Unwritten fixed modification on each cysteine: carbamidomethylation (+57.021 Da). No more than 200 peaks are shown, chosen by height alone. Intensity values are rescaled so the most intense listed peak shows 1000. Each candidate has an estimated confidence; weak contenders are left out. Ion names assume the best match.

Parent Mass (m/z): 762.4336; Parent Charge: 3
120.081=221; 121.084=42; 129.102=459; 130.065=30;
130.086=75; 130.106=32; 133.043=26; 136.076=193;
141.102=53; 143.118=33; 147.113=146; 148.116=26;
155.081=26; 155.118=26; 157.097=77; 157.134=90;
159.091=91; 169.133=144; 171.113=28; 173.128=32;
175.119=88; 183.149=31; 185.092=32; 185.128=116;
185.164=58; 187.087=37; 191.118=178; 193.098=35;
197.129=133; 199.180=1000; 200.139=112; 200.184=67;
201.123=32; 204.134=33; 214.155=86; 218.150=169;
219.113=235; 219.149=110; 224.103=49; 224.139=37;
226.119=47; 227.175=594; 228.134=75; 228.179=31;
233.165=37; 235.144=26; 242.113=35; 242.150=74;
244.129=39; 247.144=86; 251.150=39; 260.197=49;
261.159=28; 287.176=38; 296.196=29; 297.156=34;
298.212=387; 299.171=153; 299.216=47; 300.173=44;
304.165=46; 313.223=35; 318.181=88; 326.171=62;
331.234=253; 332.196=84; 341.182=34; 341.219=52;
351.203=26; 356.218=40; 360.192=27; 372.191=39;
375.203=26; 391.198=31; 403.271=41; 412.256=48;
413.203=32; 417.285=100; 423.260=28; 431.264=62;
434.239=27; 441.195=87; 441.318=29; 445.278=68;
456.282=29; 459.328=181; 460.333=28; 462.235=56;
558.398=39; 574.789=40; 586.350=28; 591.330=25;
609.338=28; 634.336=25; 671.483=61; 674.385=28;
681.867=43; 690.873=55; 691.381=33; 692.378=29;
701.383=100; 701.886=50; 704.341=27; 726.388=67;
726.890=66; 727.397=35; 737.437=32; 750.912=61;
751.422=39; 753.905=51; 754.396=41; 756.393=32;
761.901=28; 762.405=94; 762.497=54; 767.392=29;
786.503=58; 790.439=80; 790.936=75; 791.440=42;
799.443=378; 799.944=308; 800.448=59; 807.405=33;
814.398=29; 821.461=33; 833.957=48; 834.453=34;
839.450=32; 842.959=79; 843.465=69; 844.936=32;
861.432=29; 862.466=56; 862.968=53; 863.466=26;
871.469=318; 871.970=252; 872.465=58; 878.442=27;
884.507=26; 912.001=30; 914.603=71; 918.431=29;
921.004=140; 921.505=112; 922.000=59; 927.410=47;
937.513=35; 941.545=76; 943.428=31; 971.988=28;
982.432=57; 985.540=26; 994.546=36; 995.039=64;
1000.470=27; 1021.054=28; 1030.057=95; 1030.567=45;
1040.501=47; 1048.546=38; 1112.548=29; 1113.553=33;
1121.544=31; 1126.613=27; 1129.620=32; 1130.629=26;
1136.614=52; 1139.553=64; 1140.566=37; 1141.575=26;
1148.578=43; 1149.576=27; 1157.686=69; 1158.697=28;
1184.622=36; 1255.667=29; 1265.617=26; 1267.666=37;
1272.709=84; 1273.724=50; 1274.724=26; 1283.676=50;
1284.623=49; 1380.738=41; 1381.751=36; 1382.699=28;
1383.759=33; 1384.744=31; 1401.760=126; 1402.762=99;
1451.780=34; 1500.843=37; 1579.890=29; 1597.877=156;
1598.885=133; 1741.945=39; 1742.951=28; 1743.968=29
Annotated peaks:
* 147.11 = y1 +K
* 218.15 = y2 +A
* 331.23 = y3 +L
* 459.33 = y4 +K
* 558.40 = y5 +V
* 671.48 = y6 +L
* 786.50 = y7 +D
* 914.60 = y8 +K
* 1157.69 = y10 +NE
* 1272.71 = y11 +D
* 1401.76 = y12 +E
* 701.38 = y12(2+)
* 750.91 = y13(2+) +V
* 1597.88 = y14 +P
* 799.44 = y14(2+)
* 842.96 = y15(2+) +S
* 1741.95 = y16 +G
* 871.47 = y16(2+)
* 921.00 = y17(2+) +V
* 994.55 = y18(2+) +F
* 1030.06 = y19(2+) +A
* 227.18 = b2 +II
* 298.21 = b3 +A
* 445.28 = b4 +F
* 129.10 = y1-H2O
* 130.09 = y1-NH3
* 200.14 = y2-H2O
* 201.12 = y2-NH3
* 313.22 = y3-H2O
* 441.32 = y4-H2O
* 1383.76 = y12-H2O
* 790.44 = y14-H2O(2+)
* 833.96 = y15-H2O(2+)
* 862.47 = y16-H2O(2+)
* 912.00 = y17-H2O(2+)
* 985.54 = y18-H2O(2+)
* 1021.05 = y19-H2O(2+)
* 199.18 = a2
* 417.29 = a4
* 157.10 = int(VG)
* 157.13 = int(IA-CO)
* 169.13 = int(PV-CO)
* 185.09 = int(SP)
* 185.13 = int(IA)
* 191.12 = int(AF-CO)
* 197.13 = int(PV)
* 219.11 = int(AF)
* 219.15 = int(FV-CO)
* 224.10 = int(GSP-H2O)
* 242.11 = int(GSP)
* 244.13 = int(KD)
* 247.14 = int(FV)
* 304.17 = int(FVG)
* 318.18 = int(AFV)
* 326.17 = int(PVE)
* 332.20 = int(IAF)
* 341.18 = int(VGSP)
* 375.20 = int(AFVG)
* 391.20 = int(FVGS)
* 413.20 = int(SPVE)
* 431.26 = int(IAFV)
* 441.20 = int(PVED)
* 456.28 = int(KDLV)
* 120.08 = Imm-F
* 121.08 = Imm-F 13C
* 130.11 = y1-H2O 13C
* 148.12 = y1 13C
* 200.18 = a2 13C
* 228.18 = b2 13C
* 299.22 = b3 13C
* 460.33 = y4 13C
* 701.89 = y12(2+) 13C
* 790.94 = y14-H2O(2+) 13C
* 791.44 = y14-H2O(2+) 13C2
* 799.94 = y14(2+) 13C
* 800.45 = y14(2+) 13C2
* 834.45 = y15-H2O(2+) 13C
* 843.47 = y15(2+) 13C
* 862.97 = y16-H2O(2+) 13C
* 863.47 = y16-H2O(2+) 13C2
* 871.97 = y16(2+) 13C
* 872.47 = y16(2+) 13C2
* 921.51 = y17(2+) 13C
* 922.00 = y17(2+) 13C2
* 995.04 = y18(2+) 13C
* 1030.57 = y19(2+) 13C
* 1158.70 = y10 13C
* 1273.72 = y11 13C
* 1274.72 = y11 13C2
* 1402.76 = y12 13C
* 1598.89 = y14 13C
* 1742.95 = y16 13C
* 1743.97 = y16 13C2
Match: IIAFVGSPVEDNEKDLVKLAK [confident, 99%]
Elemental formula: C104H173N25O32 | Intensity explained: 69% | Bond coverage: 18 of 20 | Species: Homo sapiens

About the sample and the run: This sample is of Homo sapiens origin. Recorded for this sample: clinical group: histologically normal; time: fetal; material: ovary; extract: basic reversed-phase peptide fractionation; method: basic reversed-phase fractionation, LTQ Orbitrap Elite; fraction: 02. Peptides were generated by digestion with trypsin. Peptides were fragmented with HCD.